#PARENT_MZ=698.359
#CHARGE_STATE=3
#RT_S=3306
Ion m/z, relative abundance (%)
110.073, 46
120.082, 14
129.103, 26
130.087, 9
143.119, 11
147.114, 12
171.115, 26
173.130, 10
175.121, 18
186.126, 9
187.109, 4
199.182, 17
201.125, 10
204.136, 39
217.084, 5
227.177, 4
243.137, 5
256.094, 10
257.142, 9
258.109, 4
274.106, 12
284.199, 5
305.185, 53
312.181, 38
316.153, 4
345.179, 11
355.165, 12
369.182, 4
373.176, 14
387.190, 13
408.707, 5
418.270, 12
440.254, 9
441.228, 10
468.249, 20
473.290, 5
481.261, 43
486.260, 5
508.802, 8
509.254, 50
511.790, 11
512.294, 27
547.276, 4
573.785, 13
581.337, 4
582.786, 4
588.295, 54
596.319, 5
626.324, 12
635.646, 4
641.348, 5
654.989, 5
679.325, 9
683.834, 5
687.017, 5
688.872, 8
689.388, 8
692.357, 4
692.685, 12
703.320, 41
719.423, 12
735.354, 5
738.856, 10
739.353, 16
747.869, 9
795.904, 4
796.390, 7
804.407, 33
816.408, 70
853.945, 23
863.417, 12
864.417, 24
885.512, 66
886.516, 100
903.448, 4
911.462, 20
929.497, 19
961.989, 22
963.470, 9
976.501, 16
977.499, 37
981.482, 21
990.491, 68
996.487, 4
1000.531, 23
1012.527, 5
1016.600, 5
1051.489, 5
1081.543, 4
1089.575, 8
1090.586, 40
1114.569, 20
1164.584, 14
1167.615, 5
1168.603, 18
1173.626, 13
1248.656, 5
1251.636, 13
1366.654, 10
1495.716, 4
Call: IGTDVLQDHNAILDFEHR 99%
Modified residues: none
Elemental formula: C91H141N27O30
Bonds covered: 17 of 17
Source protein: Retroviral-like aspartic protease 1 (ASPRV1, Q53RT3)
Protein positions: 284-301
Species: Homo sapiens
Measured neutral mass: 2092.055 Da
Peak identities: 110.073 imm(H) | 120.082 imm(F) | 143.119 a2 | 171.115 b2 | 175.121 y1 | 199.182 internal-IL-CO | 217.084 internal-TD | 227.177 internal-IL | 256.094 internal-GTD-H2O | 274.106 internal-GTD | 312.181 y2 | 316.153 internal-TDV | 369.182 b4-H2O | 373.176 internal-GTDV | 387.190 b4 | 408.707 y6^2 | 441.228 y3 | 468.249 b5-H2O | 486.260 b5 | 547.276 b10^2 | 573.785 b11-H2O^2 | 581.337 b6-H2O | 582.786 b11^2 | 588.295 y4 | 626.324 y10^2 | 683.834 y11^2 | 692.357 p-H2O^3 | 692.685 p-NH3^3 | 703.320 y5 | 738.856 y12-H2O^2 | 739.353 y12-NH3^2 | 747.869 y12^2 | 795.904 y13-NH3^2 | 804.407 y13^2 | 816.408 y6 | 853.945 y14^2 | 911.462 y15^2 | 929.497 y7 | 961.989 y16^2 | 981.482 y17-H2O^2 | 990.491 y17^2 | 1000.531 y8 | 1114.569 y9 | 1164.584 b11 | 1251.636 y10 | 1366.654 y11

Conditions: The sample originates from Homo sapiens. Fragmentation type: HCD.